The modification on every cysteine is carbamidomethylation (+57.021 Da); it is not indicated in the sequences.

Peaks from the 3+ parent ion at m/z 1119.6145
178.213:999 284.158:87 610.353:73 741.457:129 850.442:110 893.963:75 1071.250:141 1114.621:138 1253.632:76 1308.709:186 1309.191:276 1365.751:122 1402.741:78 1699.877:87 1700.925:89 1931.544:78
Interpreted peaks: y22^2 at 1308.71 | b7 at 741.46 | y14^2 at 850.44 | y14 at 1699.88 | y15^2 at 893.96 | b6-H2O at 610.35
Best hit: KGELSIIPYEITLLSPCLHMLPHLHFGLK
Posterior probability: 60%
Competing matches: -

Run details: Sample organism: Homo sapiens. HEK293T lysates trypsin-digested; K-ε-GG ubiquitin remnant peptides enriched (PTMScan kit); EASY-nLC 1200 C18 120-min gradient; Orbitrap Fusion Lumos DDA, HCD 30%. Conditions of this sample: strain: HEK293T; material: cells; genotype: mysterin RING finger and RZ finger mutant (H4014N/H4509A) overexpression; extract: K-ε-GG ubiquitin remnant peptide enrichment. Digestion enzyme: trypsin. Data were collected with HCD fragmentation on Orbitrap Fusion Lumos.